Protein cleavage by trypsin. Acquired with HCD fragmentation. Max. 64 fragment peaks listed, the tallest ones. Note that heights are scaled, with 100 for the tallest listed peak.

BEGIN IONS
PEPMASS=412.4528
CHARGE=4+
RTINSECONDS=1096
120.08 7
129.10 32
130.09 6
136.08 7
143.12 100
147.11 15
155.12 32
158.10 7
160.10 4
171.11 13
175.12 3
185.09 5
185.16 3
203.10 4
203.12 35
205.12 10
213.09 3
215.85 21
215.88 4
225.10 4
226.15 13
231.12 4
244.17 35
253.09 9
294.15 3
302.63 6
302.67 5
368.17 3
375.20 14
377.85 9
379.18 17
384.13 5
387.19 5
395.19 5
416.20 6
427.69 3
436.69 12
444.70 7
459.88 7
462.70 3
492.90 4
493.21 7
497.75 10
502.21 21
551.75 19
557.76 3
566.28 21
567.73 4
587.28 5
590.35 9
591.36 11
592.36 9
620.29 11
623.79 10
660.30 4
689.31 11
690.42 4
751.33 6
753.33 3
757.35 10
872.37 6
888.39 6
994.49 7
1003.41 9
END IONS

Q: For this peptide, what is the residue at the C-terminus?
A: Lysine (K).

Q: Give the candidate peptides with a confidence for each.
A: GLVMDHGGRHPDMPK (prob. 99%)

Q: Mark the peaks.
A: 147.11 [y1]; 244.17 [y2]; 375.20 [y3]; 587.28 [y5]; 294.15 [y5^2]; 994.49 [y9]; 497.75 [y9^2]; 566.28 [y10^2]; 377.85 [y10^3]; 623.79 [y11^2]; 416.20 [y11^3]; 689.31 [y12^2]; 459.88 [y12^3]; 492.90 [y13^3]; 171.11 [b2]; 129.10 [y1-H2O]; 130.09 [y1-NH3]; 226.15 [y2-H2O]; 557.76 [y10-NH3^2]; 143.12 [a2]; 384.13 [int. MDH]

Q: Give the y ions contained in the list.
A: y1, y2, y3, y5, y9, y10, y11, y12 and y13.

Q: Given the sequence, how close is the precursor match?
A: The error is +0.2 ppm, given a calculated m/z of 412.4527.